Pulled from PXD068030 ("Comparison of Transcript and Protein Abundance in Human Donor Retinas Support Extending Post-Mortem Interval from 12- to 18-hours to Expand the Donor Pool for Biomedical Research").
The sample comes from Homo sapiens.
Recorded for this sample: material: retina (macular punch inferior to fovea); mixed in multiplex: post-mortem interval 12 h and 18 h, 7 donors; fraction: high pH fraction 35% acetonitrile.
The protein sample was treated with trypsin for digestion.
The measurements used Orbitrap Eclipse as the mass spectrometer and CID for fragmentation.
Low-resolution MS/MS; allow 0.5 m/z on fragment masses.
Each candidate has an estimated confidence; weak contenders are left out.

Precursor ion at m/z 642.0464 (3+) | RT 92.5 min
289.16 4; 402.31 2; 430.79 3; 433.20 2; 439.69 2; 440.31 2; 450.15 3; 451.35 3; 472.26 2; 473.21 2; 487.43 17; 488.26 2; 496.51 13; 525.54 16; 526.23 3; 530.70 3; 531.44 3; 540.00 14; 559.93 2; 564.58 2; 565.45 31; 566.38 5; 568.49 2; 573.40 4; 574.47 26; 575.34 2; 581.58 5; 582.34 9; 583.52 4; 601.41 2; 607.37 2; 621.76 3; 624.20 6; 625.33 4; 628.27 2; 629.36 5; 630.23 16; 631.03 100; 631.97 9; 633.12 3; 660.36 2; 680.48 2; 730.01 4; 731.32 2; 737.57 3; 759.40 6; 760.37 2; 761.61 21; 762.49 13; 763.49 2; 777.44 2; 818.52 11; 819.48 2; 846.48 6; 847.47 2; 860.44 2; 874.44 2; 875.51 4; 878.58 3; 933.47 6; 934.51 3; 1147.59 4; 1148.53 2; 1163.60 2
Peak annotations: {"451.35": "y1 +K(tmtpro)", "496.51": "y6++", "933.47": "b5", "631.03": "b8++ +VDN", "737.57": "b10++ +VL", "487.43": "y6-H2O++", "565.45": "b7-H2O++ or y7-H2O++", "574.47": "b7++ or y7++", "934.51": "b5 13C"}
Ranked matches:
#1 (tmtpro)-DNSRRVDNVLK(tmtpro) (prob. 0.90)
Modifications: a TMTpro tag on the N-terminus and a TMTpro tag on K11; Chemical formula: C69[13C]14H144N22[15N]4O25; Explained intensity: 45%; Bond coverage: 3 of 10; Protein: Ras/Rap GTPase-activating protein SynGAP (SYNGAP1, Q96PV0); Position in protein: 255-265; Protein's organism: Homo sapiens; Order taken from the database: D1-R5, V6-N8, V9-L10